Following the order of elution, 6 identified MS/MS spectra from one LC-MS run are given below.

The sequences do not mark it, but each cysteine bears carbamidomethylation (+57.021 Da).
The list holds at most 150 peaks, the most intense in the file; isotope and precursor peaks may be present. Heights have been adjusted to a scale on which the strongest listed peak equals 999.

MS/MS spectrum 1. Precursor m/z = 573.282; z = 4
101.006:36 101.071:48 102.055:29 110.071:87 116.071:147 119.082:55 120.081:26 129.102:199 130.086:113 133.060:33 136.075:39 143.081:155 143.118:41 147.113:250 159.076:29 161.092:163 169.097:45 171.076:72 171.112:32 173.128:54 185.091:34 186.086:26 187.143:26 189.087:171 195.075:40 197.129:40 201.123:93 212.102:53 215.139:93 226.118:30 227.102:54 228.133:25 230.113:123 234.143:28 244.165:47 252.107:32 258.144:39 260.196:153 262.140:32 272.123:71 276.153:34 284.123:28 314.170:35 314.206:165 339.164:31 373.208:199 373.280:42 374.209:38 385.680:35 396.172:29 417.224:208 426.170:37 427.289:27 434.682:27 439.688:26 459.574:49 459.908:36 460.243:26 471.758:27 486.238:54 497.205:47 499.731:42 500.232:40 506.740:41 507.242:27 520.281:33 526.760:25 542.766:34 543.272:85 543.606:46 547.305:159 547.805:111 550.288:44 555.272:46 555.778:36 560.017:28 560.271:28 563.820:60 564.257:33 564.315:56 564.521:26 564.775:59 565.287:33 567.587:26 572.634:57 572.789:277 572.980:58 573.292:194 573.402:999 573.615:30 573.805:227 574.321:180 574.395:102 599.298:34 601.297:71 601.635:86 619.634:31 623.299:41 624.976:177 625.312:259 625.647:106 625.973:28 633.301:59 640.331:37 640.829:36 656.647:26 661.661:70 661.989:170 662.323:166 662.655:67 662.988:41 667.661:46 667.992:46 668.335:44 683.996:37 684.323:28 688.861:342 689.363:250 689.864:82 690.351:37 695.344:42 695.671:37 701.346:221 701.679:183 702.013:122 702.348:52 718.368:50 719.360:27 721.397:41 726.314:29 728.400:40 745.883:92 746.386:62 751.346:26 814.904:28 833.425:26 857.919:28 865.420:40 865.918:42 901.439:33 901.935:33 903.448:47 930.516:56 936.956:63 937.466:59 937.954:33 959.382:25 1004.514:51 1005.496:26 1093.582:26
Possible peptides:
  STTQASSHNPGEPGRLAPEPEK [0.99]
Fragment ions:
147.113 → y1 +K
276.153 → y2 +E
373.208 → y3 +P
599.298 → y5 +PE
1093.582 → y10
547.305 → y10^2
640.331 → y12^2 +GE
688.861 → y13^2 +P
459.574 → y13^3
745.883 → y14^2 +N
543.272 → y15^3 +H
857.919 → y16^2 +S
901.439 → y17^2 +S
601.297 → y17^3
936.956 → y18^2 +A
624.976 → y18^3
667.661 → y19^3 +Q
701.346 → y20^3 +T
189.087 → b2 +ST
129.102 → y1-H2O
130.086 → y1-NH3
258.144 → y2-H2O
171.076 → b2-H2O
272.123 → b3-H2O
161.092 → a2
262.140 → a3
284.123 → int(PGE)
426.170 → int(SSHN)
101.071 → imm. Q
102.055 → imm. E
110.071 → imm. H
374.209 → y3 M+1
459.908 → y13^3 M+1
460.243 → y13^3 M+2
543.606 → y15^3 M+1
547.805 → y10^2 M+1
601.635 → y17^3 M+1
625.312 → y18^3 M+1
625.647 → y18^3 M+2
640.829 → y12^2 M+1
667.992 → y19^3 M+1
689.363 → y13^2 M+1
689.864 → y13^2 M+2
701.679 → y20^3 M+1
702.013 → y20^3 M+2
702.348 → y20^3 M+3
746.386 → y14^2 M+1
901.935 → y17^2 M+1
937.466 → y18^2 M+1

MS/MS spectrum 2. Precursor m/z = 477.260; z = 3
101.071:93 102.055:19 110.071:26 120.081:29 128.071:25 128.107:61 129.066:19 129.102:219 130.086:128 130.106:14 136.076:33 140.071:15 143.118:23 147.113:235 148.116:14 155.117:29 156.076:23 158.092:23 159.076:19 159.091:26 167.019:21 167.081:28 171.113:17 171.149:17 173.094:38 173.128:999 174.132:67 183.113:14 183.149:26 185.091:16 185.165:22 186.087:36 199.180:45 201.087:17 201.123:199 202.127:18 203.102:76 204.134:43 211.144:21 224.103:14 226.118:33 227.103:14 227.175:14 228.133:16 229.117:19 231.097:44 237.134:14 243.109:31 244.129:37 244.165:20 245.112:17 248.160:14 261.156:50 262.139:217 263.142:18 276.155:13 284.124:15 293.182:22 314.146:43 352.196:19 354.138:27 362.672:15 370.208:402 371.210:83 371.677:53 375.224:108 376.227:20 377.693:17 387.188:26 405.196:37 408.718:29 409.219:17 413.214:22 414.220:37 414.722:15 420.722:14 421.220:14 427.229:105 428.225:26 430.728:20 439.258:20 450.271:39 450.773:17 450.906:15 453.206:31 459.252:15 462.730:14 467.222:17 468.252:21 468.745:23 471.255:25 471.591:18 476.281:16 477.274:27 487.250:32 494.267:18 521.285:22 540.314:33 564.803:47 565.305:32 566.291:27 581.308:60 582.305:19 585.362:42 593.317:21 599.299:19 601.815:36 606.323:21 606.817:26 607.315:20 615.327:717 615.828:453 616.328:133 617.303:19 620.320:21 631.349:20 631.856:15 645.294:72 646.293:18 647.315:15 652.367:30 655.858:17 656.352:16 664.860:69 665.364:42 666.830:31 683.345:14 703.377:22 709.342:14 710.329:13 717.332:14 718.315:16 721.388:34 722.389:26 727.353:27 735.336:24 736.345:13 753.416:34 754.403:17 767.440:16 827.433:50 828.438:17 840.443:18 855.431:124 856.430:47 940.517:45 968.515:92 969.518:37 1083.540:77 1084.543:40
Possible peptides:
  TVTNDRSAPILDK [0.99]
Fragment ions:
147.113 → y1 +K
262.139 → y2 +D
375.224 → y3 +L
585.362 → y5 +PI
293.182 → y5^2
450.271 → y8^2 +RSA
564.803 → y10^2 +ND
615.327 → y11^2 +T
664.860 → y12^2 +V
201.123 → b2 +TV
129.102 → y1-H2O
130.086 → y1-NH3
244.129 → y2-H2O
245.112 → y2-NH3
606.323 → y11-H2O^2
606.817 → y11-NH3^2
655.858 → y12-H2O^2
183.113 → b2-H2O
462.730 → b9-H2O^2
173.128 → a2
471.255 → prec-H2O^3
159.076 → int(SA)
183.149 → int(PI-CO)
199.180 → int(IL-CO)
211.144 → int(PI)
227.175 → int(IL)
229.117 → int(LD)
439.258 → int(PILD)
130.106 → y1-H2O M+1
148.116 → y1 M+1
174.132 → a2 M+1
202.127 → b2 M+1
263.142 → y2 M+1
376.227 → y3 M+1
450.773 → y8^2 M+1
471.591 → prec-H2O^3 M+1
565.305 → y10^2 M+1
607.315 → y11-NH3^2 M+1
615.828 → y11^2 M+1
616.328 → y11^2 M+2
665.364 → y12^2 M+1

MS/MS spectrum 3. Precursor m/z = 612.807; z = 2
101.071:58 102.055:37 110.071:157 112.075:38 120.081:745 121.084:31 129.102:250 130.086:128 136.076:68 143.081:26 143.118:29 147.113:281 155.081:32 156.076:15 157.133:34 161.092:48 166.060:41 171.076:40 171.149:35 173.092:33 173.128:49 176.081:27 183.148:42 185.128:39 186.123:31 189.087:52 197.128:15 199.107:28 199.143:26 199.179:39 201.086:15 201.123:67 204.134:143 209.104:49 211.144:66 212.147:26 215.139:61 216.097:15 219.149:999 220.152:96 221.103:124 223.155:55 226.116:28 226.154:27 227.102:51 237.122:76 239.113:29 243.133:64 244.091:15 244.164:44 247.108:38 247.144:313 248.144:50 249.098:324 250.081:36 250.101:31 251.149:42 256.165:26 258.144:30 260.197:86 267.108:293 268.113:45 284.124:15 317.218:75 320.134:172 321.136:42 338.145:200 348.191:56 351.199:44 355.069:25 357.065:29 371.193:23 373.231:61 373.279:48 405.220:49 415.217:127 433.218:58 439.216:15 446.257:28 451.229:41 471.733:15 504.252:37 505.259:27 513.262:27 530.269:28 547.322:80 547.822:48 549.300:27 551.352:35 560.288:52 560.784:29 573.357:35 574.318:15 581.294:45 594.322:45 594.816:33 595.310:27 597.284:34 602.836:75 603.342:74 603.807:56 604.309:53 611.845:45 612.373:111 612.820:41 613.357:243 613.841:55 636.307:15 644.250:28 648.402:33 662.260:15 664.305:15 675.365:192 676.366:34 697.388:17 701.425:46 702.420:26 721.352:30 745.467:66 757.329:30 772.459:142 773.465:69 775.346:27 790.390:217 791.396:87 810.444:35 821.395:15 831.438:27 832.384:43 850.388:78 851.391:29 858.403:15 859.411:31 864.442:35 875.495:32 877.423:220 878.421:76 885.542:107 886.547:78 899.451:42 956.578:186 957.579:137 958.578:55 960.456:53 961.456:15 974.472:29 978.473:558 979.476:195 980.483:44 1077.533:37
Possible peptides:
  FVTSN(deam)TQELGK [0.99]
Fragment ions:
147.113 → y1 +K
204.134 → y2 +G
317.218 → y3 +L
446.257 → y4 +E
574.318 → y5 +Q
675.365 → y6 +T
790.390 → y7 +N(deam)
877.423 → y8 +S
439.216 → y8^2
978.473 → y9 +T
1077.533 → y10 +V
247.144 → b2 +FV
348.191 → b3 +T
129.102 → y1-H2O
130.086 → y1-NH3
186.123 → y2-H2O
859.411 → y8-H2O
960.456 → y9-H2O
530.269 → y10-H2O^2
219.149 → a2
603.807 → prec-H2O^2
161.092 → int(TS-CO)
171.076 → int(TS-H2O)
173.128 → int(VT-CO)
189.087 → int(TS)
201.123 → int(VT)
215.139 → int(EL-CO)
243.133 → int(EL)
371.193 → int(QEL)
101.071 → imm. Q
102.055 → imm. E
120.081 → imm. F
121.084 → imm. F M+1
220.152 → a2 M+1
248.144 → b2 M+1
604.309 → prec-H2O^2 M+1
676.366 → y6 M+1
791.396 → y7 M+1
878.421 → y8 M+1
961.456 → y9-H2O M+1
979.476 → y9 M+1
980.483 → y9 M+2

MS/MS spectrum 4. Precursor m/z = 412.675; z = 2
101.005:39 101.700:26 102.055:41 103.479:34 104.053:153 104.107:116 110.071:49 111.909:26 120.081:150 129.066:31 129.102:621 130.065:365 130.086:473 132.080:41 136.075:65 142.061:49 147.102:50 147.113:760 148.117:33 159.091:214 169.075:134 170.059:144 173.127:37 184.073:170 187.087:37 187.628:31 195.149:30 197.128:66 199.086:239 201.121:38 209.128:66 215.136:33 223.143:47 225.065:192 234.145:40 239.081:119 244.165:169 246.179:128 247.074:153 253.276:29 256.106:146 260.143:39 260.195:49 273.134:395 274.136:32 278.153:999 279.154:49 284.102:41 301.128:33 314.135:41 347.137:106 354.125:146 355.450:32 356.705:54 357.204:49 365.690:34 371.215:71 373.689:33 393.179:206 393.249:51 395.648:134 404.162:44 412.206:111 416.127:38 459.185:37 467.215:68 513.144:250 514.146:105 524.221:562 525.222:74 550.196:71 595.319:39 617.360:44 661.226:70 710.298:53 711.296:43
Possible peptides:
  NWMDMK [0.98]
Fragment ions:
147.113 → y1 +K
278.153 → y2 +M
393.179 → y3 +D
524.221 → y4 +M
710.298 → y5 +W
301.128 → b2 +NW
129.102 → y1-H2O
130.086 → y1-NH3
260.143 → y2-H2O
347.137 → y5-NH3^2
284.102 → b2-NH3
273.134 → a2
404.162 → prec-NH3^2
247.074 → int(MD)
104.053 → imm. M
159.091 → imm. W
148.117 → y1 M+1
274.136 → a2 M+1
279.154 → y2 M+1
525.222 → y4 M+1
711.296 → y5 M+1

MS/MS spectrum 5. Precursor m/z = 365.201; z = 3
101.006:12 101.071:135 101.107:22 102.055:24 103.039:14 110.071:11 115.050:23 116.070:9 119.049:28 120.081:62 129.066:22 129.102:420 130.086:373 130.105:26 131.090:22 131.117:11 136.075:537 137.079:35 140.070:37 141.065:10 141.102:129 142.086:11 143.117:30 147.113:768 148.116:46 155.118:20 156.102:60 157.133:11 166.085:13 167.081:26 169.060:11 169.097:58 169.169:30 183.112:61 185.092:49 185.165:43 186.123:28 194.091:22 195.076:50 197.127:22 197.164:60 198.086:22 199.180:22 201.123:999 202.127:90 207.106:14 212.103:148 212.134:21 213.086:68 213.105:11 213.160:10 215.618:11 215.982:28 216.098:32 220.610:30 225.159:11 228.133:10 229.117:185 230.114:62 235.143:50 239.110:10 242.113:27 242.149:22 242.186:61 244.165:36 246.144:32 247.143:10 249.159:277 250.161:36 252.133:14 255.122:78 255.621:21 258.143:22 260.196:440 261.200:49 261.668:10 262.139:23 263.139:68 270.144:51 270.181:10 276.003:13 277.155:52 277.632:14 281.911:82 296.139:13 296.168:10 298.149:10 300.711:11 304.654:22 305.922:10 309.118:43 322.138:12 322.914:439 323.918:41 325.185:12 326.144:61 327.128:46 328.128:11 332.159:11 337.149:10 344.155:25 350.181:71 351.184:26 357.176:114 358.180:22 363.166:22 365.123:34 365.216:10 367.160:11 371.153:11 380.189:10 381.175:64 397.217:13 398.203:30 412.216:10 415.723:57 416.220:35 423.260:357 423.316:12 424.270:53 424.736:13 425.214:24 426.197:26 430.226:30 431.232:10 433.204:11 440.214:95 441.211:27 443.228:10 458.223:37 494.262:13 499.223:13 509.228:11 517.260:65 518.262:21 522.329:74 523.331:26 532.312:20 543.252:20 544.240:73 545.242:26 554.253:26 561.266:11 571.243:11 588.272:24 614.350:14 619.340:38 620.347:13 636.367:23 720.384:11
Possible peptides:
  DIQTNVYIK [0.99]
Fragment ions:
147.113 → y1 +K
260.196 → y2 +I
423.260 → y3 +Y
212.134 → y3^2
522.329 → y4 +V
261.668 → y4^2
636.367 → y5 +N
229.117 → b2 +DI
357.176 → b3 +Q
458.223 → b4 +T
129.102 → y1-H2O
130.086 → y1-NH3
242.186 → y2-H2O
619.340 → y5-NH3
720.384 → y6-NH3
440.214 → b4-H2O
554.253 → b5-H2O
201.123 → a2
430.226 → a4
198.086 → int(TN-H2O)
212.103 → int(QT-H2O)
216.098 → int(TN)
230.114 → int(QT)
235.143 → int(VY-CO)
242.149 → int(IQ)
249.159 → int(YI-CO)
263.139 → int(VY)
277.155 → int(YI)
326.144 → int(QTN-H2O)
344.155 → int(QTN)
101.071 → imm. Q
101.107 → imm. K
136.075 → imm. Y
130.105 → y1-H2O M+1
131.090 → y1-NH3 M+1
137.079 → imm. Y M+1
148.116 → y1 M+1
202.127 → a2 M+1
213.105 → int(QT-H2O) M+1
250.161 → int(YI-CO) M+1
261.200 → y2 M+1
358.180 → b3 M+1
431.232 → a4 M+1
523.331 → y4 M+1
620.347 → y5-NH3 M+1

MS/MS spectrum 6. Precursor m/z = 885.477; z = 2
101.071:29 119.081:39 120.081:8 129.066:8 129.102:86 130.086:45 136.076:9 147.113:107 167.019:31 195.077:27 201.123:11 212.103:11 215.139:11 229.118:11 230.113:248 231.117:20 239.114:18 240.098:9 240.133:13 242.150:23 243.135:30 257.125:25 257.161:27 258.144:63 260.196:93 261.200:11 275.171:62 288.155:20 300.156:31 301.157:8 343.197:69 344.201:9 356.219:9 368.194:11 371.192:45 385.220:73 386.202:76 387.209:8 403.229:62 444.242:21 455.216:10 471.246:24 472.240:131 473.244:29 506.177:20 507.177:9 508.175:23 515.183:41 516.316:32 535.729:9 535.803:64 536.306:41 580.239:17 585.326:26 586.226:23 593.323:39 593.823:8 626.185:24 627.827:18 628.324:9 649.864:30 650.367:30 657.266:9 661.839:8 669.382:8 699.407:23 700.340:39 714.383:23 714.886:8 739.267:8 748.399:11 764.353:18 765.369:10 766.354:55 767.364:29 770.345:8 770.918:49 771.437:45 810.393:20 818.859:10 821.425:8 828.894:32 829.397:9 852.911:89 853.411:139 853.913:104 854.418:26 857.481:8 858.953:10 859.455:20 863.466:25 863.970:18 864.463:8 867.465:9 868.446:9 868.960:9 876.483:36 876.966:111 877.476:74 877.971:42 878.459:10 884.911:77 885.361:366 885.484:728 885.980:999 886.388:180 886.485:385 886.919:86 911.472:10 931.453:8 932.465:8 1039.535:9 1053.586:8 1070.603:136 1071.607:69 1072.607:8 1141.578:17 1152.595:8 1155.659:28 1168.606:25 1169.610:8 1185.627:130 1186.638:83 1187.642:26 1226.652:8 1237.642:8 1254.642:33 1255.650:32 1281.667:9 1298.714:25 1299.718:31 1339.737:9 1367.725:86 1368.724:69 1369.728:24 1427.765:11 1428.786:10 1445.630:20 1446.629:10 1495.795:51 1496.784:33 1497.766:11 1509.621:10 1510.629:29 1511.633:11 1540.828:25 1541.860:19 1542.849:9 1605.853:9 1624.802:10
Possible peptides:
  TQLEIN(deam)GRNNLIQQK [0.99]
Fragment ions:
147.113 → y1 +K
275.171 → y2 +Q
403.229 → y3 +Q
516.316 → y4 +I
857.481 → y7 +NNL
1070.603 → y9 +GR
535.803 → y9^2
1185.627 → y10 +N(deam)
593.323 → y10^2
1298.714 → y11 +I
649.864 → y11^2
1427.765 → y12 +E
714.383 → y12^2
1540.828 → y13 +L
770.918 → y13^2
230.113 → b2 +TQ
343.197 → b3 +L
472.240 → b4 +E
585.326 → b5 +I
700.340 → b6 +N(deam)
1141.578 → b10
1254.642 → b11 +L
627.827 → b11^2
1367.725 → b12 +I
1495.795 → b13 +Q
748.399 → b13^2
129.102 → y1-H2O
130.086 → y1-NH3
257.161 → y2-H2O
258.144 → y2-NH3
385.220 → y3-H2O
386.202 → y3-NH3
1053.586 → y9-NH3
1168.606 → y10-NH3
1281.667 → y11-NH3
212.103 → b2-H2O
455.216 → b4-NH3
1605.853 → b14-H2O
444.242 → a4
1226.652 → a11
1339.737 → a12
876.483 → prec-H2O^2
876.966 → prec-NH3^2
885.484 → prec^2
201.123 → int(IN(deam)-CO)
215.139 → int(LE-CO)
229.118 → int(IN(deam))
242.150 → int(QL)
243.135 → int(LE)
257.125 → int(QQ)
356.219 → int(LEI)
371.192 → int(QLE)
471.246 → int(LEIN(deam))
101.071 → imm. Q
231.117 → b2 M+1
344.201 → b3 M+1
387.209 → y3-NH3 M+1
473.244 → b4 M+1
536.306 → y9^2 M+1
593.823 → y10^2 M+1
628.324 → b11^2 M+1
650.367 → y11^2 M+1
714.886 → y12^2 M+1
877.476 → prec-NH3^2 M+1
877.971 → prec-NH3^2 M+2
885.980 → prec^2 M+1
886.485 → prec^2 M+2
1071.607 → y9 M+1
1072.607 → y9 M+2
1169.610 → y10-NH3 M+1
1186.638 → y10 M+1
1187.642 → y10 M+2
1255.650 → b11 M+1
1299.718 → y11 M+1
1368.724 → b12 M+1
1369.728 → b12 M+2

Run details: The biological source of the sample is Homo sapiens. The enzyme used for digestion was trypsin. The technique used to fragment the peptides was HCD.